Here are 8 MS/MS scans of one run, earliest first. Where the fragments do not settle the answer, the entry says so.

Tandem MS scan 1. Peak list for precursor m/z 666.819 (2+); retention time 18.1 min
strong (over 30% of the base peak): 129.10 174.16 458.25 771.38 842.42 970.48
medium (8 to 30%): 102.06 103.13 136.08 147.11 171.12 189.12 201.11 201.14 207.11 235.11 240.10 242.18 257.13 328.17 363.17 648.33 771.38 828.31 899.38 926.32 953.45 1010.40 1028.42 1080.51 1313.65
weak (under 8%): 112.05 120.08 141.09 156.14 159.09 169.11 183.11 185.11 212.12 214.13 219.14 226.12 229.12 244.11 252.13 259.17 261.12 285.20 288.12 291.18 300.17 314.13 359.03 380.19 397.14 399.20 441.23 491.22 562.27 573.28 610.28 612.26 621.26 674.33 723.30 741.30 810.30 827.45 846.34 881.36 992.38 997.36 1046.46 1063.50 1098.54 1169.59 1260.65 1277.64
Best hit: YAQQAPTDPWR, almost certain, 99%
Interpreted peaks:
- 136.08: immonium Y
- 207.11: a2
- 235.11: b2
- 314.13: int(PTD)
- 363.17: b3
- 458.25: y3
- 491.22: b4
- 562.27: b5
- 573.28: y4
- 674.33: y5
- 771.38: y6
- 842.42: y7
- 953.45: y8-NH3
- 970.48: y8
- 1080.51: y9-H2O
- 1098.54: y9
- 1169.59: y10

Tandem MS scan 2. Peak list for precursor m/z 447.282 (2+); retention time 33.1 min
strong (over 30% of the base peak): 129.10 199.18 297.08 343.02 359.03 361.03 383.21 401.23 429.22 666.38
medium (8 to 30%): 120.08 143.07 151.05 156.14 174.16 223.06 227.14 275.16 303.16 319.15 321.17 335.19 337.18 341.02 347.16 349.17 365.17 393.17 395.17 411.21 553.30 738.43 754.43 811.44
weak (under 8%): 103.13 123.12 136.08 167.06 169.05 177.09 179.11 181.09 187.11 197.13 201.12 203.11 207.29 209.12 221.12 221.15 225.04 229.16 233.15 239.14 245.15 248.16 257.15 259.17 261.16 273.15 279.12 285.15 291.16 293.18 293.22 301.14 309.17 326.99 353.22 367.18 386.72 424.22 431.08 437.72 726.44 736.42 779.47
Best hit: IIIFASTK via the M+1 peak, highly likely, 85%
Interpreted peaks:
- 120.08: immonium F
- 129.10: y1-H2O
- 199.18: a2
- 248.16: y2
- 335.19: y3
- 553.30: y5
- 666.38: y6
- 779.47: y7

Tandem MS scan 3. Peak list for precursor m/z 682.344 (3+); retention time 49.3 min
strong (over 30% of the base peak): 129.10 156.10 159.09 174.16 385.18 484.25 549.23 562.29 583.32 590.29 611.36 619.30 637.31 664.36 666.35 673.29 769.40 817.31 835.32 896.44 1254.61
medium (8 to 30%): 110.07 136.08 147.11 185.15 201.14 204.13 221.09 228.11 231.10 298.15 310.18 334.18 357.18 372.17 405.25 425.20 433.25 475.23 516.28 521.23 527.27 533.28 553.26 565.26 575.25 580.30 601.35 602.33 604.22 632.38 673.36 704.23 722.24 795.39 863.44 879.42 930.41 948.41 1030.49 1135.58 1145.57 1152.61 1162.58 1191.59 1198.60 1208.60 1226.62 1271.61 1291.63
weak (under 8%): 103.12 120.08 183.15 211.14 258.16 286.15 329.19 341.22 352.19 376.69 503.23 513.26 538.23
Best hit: YGLVQIDGDSVTELQDYK via the M+2 peak, highly likely, 90%
Interpreted peaks:
- 136.08: immonium Y
- 147.11: y1
- 221.09: b2
- 310.18: y2
- 334.18: b3
- 405.25: a4
- 425.20: y3
- 433.25: b4
- 553.26: y4
- 590.29: y10-H2O²⁺
- 666.35: y5
- 795.39: y6
- 879.42: y7-NH3
- 896.44: y7
- 1030.49: b10-H2O

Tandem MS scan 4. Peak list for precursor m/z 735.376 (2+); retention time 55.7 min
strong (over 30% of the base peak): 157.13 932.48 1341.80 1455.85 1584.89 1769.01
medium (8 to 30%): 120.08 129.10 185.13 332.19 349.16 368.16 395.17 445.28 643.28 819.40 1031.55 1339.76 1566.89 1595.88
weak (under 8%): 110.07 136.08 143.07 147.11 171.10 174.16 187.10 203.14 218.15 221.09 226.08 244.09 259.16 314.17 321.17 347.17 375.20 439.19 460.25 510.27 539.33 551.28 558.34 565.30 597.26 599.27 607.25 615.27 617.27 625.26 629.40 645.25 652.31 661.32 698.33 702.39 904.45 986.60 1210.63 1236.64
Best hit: YGFAVIFPDTSPR, highly likely, 85%
Interpreted peaks:
- 120.08: immonium F
- 136.08: immonium Y
- 221.09: b2
- 368.16: b3
- 439.19: b4
- 460.25: y4
- 819.40: y7
- 932.48: y8
- 1031.55: y9

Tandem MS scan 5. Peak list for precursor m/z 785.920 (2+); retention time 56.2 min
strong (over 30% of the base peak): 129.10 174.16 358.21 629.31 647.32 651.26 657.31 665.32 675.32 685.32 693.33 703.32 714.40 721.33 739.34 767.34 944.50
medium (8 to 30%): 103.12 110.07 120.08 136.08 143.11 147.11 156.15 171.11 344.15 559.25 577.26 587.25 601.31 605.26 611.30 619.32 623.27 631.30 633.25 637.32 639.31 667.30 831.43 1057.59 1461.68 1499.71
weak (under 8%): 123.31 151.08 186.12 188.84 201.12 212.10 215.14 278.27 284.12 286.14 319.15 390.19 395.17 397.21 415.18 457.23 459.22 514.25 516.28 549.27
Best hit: AVDDLLLSLDGTPNK, highly likely, 90%
Interpreted peaks:
- 129.10: y1-H2O
- 147.11: y1
- 171.11: b2
- 286.14: b3
- 358.21: y3
- 514.25: b5
- 516.28: y5
- 631.30: y6
- 831.43: y8
- 944.50: y9
- 1057.59: y10

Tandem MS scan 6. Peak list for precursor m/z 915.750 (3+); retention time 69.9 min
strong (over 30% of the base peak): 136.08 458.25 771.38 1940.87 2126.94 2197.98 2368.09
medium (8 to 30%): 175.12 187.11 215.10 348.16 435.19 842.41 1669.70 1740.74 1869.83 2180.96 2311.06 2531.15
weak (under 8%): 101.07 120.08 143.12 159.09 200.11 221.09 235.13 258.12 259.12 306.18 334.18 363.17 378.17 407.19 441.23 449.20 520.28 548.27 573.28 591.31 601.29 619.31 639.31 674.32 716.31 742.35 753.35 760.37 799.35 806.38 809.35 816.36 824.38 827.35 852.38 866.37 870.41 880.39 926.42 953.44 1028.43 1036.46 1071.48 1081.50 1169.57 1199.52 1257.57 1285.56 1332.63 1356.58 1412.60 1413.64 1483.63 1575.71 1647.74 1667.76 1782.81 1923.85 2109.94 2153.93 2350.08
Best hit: unidentified

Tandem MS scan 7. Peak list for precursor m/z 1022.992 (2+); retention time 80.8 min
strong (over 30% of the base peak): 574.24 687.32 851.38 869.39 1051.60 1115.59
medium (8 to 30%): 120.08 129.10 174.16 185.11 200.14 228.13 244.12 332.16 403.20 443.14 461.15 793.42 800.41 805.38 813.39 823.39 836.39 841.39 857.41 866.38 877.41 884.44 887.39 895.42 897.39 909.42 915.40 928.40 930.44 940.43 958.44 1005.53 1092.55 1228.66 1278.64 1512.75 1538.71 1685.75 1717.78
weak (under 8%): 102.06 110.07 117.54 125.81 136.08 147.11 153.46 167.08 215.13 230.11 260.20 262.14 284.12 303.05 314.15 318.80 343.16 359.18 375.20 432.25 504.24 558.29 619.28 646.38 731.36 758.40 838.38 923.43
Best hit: PSFAESFWSPDFLTGIDK via the M+1 peak, almost certain, 99%
Interpreted peaks:
- 102.06: immonium E
- 120.08: immonium F
- 129.10: y1-H2O
- 147.11: y1
- 167.08: b2-H2O
- 262.14: y2
- 314.15: b3-H2O
- 332.16: b3
- 375.20: a4
- 403.20: b4
- 432.25: y4
- 619.28: b6
- 646.38: y6
- 930.44: y16²⁺
- 1005.53: y9
- 1092.55: y10
- 1278.64: y11
- 1512.75: y13

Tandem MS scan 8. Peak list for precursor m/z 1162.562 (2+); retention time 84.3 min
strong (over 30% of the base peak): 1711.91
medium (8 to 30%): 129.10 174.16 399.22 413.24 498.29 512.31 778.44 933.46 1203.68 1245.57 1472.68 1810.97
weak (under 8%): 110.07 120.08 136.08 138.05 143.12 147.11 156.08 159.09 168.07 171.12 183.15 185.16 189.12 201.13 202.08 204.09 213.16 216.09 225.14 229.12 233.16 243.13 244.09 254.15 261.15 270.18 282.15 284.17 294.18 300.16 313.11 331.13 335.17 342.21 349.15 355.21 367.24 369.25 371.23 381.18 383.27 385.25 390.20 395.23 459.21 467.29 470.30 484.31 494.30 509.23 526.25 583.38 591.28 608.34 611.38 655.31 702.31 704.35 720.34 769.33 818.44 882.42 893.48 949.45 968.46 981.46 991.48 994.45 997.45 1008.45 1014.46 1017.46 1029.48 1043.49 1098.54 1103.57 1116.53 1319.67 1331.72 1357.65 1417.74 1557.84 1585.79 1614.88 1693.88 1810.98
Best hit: FLENSFINIESFLNEEYSK via the M+1 peak, almost certain, 99%
Interpreted peaks:
- 120.08: immonium F
- 129.10: y1-H2O
- 136.08: immonium Y
- 147.11: y1
- 233.16: a2
- 390.20: b3
- 509.23: y4-NH3
- 526.25: y4
- 591.28: b5
- 720.34: b6-H2O
- 769.33: y6
- 882.42: y7
- 1029.48: y8
- 1116.53: y9
- 1245.57: y10
- 1472.68: y12
- 1585.79: y13

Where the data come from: The peptides come from proteins digested with trypsin.